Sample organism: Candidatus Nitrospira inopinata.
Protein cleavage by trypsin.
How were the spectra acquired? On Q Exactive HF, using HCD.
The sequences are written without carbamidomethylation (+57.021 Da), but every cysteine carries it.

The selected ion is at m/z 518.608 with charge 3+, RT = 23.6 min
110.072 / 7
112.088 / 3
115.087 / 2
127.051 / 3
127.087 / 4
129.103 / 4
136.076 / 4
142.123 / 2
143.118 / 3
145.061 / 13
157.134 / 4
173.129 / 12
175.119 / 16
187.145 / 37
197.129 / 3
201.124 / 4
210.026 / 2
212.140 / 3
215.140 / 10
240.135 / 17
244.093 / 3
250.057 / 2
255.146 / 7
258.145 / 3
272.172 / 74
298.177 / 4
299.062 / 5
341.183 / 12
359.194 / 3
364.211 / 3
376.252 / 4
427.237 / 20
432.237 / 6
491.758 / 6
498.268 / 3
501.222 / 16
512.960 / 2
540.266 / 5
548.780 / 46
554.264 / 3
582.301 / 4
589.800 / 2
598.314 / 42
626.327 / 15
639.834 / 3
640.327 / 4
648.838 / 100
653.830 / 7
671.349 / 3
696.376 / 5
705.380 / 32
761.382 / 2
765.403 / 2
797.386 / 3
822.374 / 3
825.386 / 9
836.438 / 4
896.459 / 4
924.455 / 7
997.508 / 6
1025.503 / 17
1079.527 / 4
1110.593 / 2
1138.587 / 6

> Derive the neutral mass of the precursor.
Taking the proton mass 1.00728 off the m/z and then multiplying by 3 gives 1552.802 Da.

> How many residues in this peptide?
Number of residues: 13.

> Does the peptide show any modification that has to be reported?
Yes, namely carbamylation on the N-terminus.

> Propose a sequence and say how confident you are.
{"[+43.0058]-TLTVNEARPQEPR": "good, 90%"}

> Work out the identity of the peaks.
648.838 is y11++, 272.172 is y2, 548.780 is y9++, 598.314 is y10++, 187.145 is internal LT-CO, 705.380 is y12++, 427.237 is y7++, 240.135 is b2-H2O, 175.119 is y1, 626.327 is y5, 145.061 is b1, 173.129 is internal TV-CO, 341.183 is b3-H2O, 215.140 is internal LT, 255.146 is y2-NH3, 491.758 is y8++, 696.376 is y12-H2O++, 540.266 is y9-NH3++, 201.124 is internal TV, 1079.527 is y9-NH3, 640.327 is y11-NH3++, 836.438 is y7-NH3, 639.834 is y11-H2O++, 359.194 is b3, 258.145 is b2, 244.093 is internal NE, 197.129 is internal LT-H2O, 112.088 is R-NH3 immonium, 765.403 is y6-NH3, 589.800 is y10-NH3++

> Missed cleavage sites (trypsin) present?
There are none.